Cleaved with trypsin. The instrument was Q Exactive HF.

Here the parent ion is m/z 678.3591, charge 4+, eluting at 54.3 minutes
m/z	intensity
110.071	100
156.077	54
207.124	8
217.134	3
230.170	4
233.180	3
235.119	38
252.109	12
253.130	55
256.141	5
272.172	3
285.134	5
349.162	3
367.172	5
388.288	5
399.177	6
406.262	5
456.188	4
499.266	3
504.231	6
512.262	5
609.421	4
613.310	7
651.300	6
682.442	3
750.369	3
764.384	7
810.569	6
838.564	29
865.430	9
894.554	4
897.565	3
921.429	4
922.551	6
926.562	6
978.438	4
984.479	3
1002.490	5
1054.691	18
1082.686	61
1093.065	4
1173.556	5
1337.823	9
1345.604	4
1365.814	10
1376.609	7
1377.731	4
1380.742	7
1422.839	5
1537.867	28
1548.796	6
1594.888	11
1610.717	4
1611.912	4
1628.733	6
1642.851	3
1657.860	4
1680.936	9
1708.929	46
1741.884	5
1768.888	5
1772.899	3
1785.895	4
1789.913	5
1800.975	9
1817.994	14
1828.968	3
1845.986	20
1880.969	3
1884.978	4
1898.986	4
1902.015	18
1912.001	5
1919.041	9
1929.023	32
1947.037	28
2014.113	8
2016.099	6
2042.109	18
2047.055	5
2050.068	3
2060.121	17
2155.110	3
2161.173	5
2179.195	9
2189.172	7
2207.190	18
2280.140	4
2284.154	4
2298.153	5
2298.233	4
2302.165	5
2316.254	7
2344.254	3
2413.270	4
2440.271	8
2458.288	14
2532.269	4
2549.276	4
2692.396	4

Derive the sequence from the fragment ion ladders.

Taking the precursor at m/z 678.3591 with its charge of 4+, we get a neutral mass of 2709.407 Da.

y ions, from the C-terminus, starting at water plus a proton (19.018):
y1 156.077: +137.059 = H
y2 253.130: +97.053 = P
y3 367.172: +114.042 = N
y4 504.231: +137.059 = H
y5 651.300: +147.069 = F
y6 764.384: +113.084 = L/I
y7 865.430: +101.046 = T
y8 1002.490: +137.060 = H
y10 1173.556: +171.066 = possibly G + N (order not shown)
y12 1345.604: +172.048 = possibly D + G (order not shown)
y14 1628.733: +283.129 = possibly P + W (order not shown)
How far from the last y ion to MH+? 1081.68 = a stretch that the mass alone does not identify

From the N-terminus, the b series, with one proton (1.007) as its origin:
b1 406.262: +405.255 = T with the terminal +304.21
b2 838.564: +432.302 = K(+304.21)
b4 1082.686: +244.122 = possibly F + P, or L/I + M (order not shown)
b6 1365.814: +283.128 = possibly P + W (order not shown)
b7 1422.839: +57.025 = G
b8 1537.867: +115.028 = D
b9 1594.888: +57.021 = G
b10 1708.929: +114.041 = N
b11 1845.986: +137.057 = H
b12 1947.037: +101.051 = T
b13 2060.121: +113.084 = L/I
b14 2207.190: +147.069 = F
b15 2344.254: +137.064 = H
b16 2458.288: +114.034 = N
Beyond the last b ion, up to the whole peptide (MH+, less water): 234.12 = possibly A + Y, or F + S, or H + P (order not shown)

What the steps support is [TMTpro]-TK[TMTpro](244.122 Da)(283.128 Da)GDGNHTLFHNPH; they leave the rest open. Mass does not tell L from I, so L stands for either.

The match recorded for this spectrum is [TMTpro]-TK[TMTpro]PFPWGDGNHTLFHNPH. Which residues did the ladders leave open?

244.122 = PF (calculated 244.121)
283.128 = PW (calculated 283.132)
The whole peptide comes to 2709.406 Da, against 2709.407 measured.

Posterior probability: 99%
Labelled peaks:
110.071 → imm(H)
156.077 → y1
235.119 → y2-H2O
252.109 → int NH
253.130 → y2
285.134 → int FH
349.162 → y3-H2O
367.172 → y3
399.177 → int FHN
406.262 → b1
456.188 → int PWGD
499.266 → int HTLF
504.231 → y4
512.262 → int LFHN
651.300 → y5
764.384 → y6
810.569 → a2
838.564 → b2
865.430 → y7
984.479 → y8-H2O
1002.490 → y8
1054.691 → a4
1082.686 → b4
1173.556 → y10
1337.823 → a6
1345.604 → y12
1365.814 → b6
1422.839 → b7
1537.867 → b8
1594.888 → b9
1610.717 → y14-H2O
1628.733 → y14
1680.936 → a10
1708.929 → b10
1817.994 → a11
1828.968 → b11-NH3
1845.986 → b11
1919.041 → a12
1929.023 → b12-H2O
1947.037 → b12
2042.109 → b13-H2O
2060.121 → b13
2179.195 → a14
2189.172 → b14-H2O
2207.190 → b14
2316.254 → a15
2344.254 → b15
2440.271 → b16-H2O
2458.288 → b16